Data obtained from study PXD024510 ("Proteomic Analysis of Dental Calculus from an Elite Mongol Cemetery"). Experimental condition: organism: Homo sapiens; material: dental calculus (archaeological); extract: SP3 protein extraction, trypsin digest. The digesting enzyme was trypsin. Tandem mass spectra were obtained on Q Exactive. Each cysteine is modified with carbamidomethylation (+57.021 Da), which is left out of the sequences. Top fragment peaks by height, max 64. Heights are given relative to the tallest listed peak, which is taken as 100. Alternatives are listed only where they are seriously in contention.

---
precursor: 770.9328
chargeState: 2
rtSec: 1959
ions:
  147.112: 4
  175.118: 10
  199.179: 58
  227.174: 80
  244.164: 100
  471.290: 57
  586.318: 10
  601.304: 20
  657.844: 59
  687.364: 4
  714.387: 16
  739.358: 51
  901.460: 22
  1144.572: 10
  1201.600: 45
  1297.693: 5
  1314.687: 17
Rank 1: ILIGDKDVTDVQPK
Conf.: 0.99
Formula: C68H117N17O23
Calculated mass: 1539.8508 Da
Mass error: +0.1 ppm
Intensity explained: 89%
Bond coverage: 10 of 13
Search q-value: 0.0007
Observed mass: 1539.851 Da
Assignments: 147.112 -> y1, 199.179 -> a2, 227.174 -> b2, 244.164 -> y2, 471.290 -> y4, 586.318 -> y5, 601.304 -> y11++, 657.844 -> y12++, 687.364 -> y6, 714.387 -> y13++, 901.460 -> y8, 1144.572 -> y10, 1201.600 -> y11, 1297.693 -> b12, 1314.687 -> y12